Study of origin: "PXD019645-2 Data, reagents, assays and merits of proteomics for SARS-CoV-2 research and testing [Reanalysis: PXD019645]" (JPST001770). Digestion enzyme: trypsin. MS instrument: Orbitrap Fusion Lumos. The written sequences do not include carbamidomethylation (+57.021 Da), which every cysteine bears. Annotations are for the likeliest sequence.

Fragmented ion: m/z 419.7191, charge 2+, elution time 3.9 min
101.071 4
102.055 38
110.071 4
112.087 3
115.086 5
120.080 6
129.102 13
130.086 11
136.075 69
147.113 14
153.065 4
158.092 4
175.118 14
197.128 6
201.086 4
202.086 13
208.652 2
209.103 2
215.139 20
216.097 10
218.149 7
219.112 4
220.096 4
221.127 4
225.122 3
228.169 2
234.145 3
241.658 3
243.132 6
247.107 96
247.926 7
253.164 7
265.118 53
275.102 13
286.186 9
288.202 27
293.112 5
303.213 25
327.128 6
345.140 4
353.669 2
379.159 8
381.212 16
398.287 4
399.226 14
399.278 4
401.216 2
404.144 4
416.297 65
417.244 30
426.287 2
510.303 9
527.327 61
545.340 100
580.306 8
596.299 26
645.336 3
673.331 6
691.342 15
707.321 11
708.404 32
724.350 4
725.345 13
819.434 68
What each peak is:
m/z 136.075: Imm-Y
m/z 102.055: Imm-E
m/z 596.299: y5
m/z 215.139: a2
m/z 381.212: y3
m/z 147.113: y1
m/z 725.345: y6
m/z 129.102: y1-H2O
m/z 130.086: y1-NH3
m/z 218.149: y2
m/z 243.132: b2
m/z 101.071: Imm-Q
m/z 225.122: b2-H2O
Proposed peptide: LESQYAK (very likely, 95%)
Elemental formula: C37H59N9O13 | Calculated monoisotopic mass: 837.4232 Da | Mass error: +0.5 ppm | Explained intensity: 23% | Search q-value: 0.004 | Measured neutral mass: 837.424 Da